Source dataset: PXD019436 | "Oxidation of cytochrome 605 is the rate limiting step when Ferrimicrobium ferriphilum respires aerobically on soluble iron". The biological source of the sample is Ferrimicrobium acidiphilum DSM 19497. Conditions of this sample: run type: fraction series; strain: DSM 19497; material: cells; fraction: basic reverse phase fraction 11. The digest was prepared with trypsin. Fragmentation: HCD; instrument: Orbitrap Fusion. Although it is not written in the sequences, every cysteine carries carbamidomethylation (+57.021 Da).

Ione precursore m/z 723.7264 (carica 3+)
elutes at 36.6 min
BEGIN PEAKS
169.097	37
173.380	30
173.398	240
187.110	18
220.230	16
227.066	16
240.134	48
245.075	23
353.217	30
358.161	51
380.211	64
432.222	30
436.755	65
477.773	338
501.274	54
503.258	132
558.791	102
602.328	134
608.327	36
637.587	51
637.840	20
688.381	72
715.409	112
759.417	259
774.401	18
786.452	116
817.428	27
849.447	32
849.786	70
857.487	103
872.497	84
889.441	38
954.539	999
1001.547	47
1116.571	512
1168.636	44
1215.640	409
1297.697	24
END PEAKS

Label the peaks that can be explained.
169.097 = internal-PA, 227.066 = internal-ED-H2O, 240.134 = internal-PAA, 245.075 = internal-ED, 353.217 = internal-PAAL, 358.161 = internal-IED, 380.211 = b7^2+, 432.222 = y3, 436.755 = b8^2+, 477.773 = y9^2+, 501.274 = b9^2+, 503.258 = y4, 558.791 = b10^2+, 602.328 = y5, 608.327 = b11^2+, 688.381 = b6, 715.409 = y6, 759.417 = b7, 786.452 = y7, 857.487 = y8, 872.497 = b8, 954.539 = y9, 1001.547 = b9, 1116.571 = b10, 1168.636 = y11, 1215.640 = b11

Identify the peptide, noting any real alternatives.
1. ARPSYLAIEDVPAALVAQER	near certain

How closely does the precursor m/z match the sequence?
Calculated m/z 723.7269 implies an error of -0.7 ppm.

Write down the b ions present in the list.
b6, b7, b8, b9, b10 and b11.